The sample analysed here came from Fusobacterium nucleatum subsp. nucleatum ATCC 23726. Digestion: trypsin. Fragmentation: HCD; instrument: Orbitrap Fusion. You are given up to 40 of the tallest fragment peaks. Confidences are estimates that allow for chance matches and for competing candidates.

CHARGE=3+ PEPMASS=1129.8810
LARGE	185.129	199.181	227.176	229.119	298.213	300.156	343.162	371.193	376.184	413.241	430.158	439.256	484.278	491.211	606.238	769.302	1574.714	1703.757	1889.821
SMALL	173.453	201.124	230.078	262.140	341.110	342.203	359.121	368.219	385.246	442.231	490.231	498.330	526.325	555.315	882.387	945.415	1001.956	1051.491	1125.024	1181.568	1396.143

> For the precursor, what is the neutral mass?
The m/z less the proton mass (1.00728), all multiplied by 3, is 3386.621 Da.

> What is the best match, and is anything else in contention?
#1 LLADLAAENDLFVIADEPYREFIYDDNDK, 99%

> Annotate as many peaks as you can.
mz,ion
300.156,int(LAD)
199.181,a2+
227.176,b2+
413.241,b4+
769.302,y6+
376.184,y3+
371.193,int(ADLA)
491.211,y4+
606.238,y5+
343.162,int(NDL)
298.213,b3+
1574.714,y12+
185.129,int(LA)
1889.821,y15+
229.119,int(DL)
1703.757,y13+
430.158,int(AEND)
498.330,a5+
385.246,a4+
359.121,int(END)
262.140,y2+
1181.568,y19++
490.231,int(NDLF)
201.124,int(DL-CO)
1001.956,y16++
1396.143,y23++
230.078,int(ND)
1125.024,y18++
1051.491,y17++
945.415,y15++
526.325,b5+
882.387,y7+
341.110,int(END-H2O)

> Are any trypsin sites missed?
1 found, after R20.